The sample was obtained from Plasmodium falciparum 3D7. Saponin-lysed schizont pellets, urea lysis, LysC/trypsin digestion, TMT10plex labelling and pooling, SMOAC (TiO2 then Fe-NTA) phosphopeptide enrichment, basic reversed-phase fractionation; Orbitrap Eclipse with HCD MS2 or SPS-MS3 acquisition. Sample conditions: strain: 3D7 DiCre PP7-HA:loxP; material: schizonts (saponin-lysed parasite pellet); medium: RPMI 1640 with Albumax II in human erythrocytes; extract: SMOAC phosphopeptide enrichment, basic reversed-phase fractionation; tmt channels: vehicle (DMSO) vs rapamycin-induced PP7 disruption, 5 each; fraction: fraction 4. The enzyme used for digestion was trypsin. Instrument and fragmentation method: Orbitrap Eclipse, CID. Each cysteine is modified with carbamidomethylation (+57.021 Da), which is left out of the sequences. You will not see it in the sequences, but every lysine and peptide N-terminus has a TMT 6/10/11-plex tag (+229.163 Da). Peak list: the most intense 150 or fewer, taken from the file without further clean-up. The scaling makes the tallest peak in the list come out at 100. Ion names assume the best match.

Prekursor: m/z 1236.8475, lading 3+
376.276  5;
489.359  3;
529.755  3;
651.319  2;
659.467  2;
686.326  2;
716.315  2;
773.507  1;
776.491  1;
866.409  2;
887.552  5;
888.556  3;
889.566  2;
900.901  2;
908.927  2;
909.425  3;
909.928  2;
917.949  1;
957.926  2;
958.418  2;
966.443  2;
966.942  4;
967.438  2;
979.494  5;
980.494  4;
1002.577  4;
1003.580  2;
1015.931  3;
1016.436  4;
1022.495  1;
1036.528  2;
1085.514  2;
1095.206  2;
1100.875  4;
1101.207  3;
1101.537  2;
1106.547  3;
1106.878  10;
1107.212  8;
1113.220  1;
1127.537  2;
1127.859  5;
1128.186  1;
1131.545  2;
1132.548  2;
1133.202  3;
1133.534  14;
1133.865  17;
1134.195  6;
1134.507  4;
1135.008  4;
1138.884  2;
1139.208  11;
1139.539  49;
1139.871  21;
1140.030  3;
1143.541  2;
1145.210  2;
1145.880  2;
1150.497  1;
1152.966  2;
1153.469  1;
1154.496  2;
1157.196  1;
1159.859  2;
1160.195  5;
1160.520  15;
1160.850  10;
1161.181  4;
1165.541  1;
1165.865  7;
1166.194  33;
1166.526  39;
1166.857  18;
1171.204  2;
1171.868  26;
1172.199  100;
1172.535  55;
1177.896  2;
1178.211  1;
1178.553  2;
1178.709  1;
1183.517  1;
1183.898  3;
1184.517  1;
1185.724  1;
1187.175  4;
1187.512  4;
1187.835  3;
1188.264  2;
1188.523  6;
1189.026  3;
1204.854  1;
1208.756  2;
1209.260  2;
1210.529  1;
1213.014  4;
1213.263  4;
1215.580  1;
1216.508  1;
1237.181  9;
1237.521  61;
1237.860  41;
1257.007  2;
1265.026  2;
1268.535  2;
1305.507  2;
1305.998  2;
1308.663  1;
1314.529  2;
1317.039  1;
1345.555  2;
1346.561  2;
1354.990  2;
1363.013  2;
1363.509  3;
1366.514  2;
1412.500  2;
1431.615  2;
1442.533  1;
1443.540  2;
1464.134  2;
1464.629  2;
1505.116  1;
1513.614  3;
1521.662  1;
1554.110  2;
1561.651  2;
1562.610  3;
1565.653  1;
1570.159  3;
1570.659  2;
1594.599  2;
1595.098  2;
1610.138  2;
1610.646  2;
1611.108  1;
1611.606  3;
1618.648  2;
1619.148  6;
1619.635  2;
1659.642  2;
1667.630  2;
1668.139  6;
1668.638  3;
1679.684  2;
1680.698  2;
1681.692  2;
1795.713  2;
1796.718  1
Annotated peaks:
376.276  y1 +K
489.359  y2 +I
659.467  y4 +GI
773.507  y5 +N
887.552  y6 +N
1002.577  y7 +D
1565.653  y11
1679.684  y12 +N
651.319  b3 +YEE
866.409  b5 +TN
979.494  b6 +I
1442.533  b9 +S[+79.9663]T[+79.9663]D
908.927  b11-H3PO4^2
966.443  b12-H3PO4^2
888.556  y6 isotope
889.566  y6 2nd isotope
909.425  b11-H3PO4^2 isotope
909.928  b11-H3PO4^2 2nd isotope
980.494  b6 isotope
1003.580  y7 isotope
1443.540  b9 isotope
1680.698  y12 isotope
1681.692  y12 2nd isotope
Assignment: YEETNIS[+79.9663]T[+79.9663]DKDDNNS[+79.9663]S[+79.9663]DDNNGIIK
How sure: very likely, 85%
Not ruled out: none
Mods: phosphorylation on S7, phosphorylation on T8, phosphorylation on S15 and phosphorylation on S16 | Mass error: +0.8 ppm | Intensity explained: 7% | Backbone bonds with an ion: 12 of 23 | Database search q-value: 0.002 | Protein: Nucleoporin NUP637, putative (PF3D7_0609000, C6KST7) | Position in protein: 194-217 | Species: Plasmodium falciparum | Order taken from the database: Y1-E3, T4-N5, S7-D9, K10-D12, N14-D17, G21-I22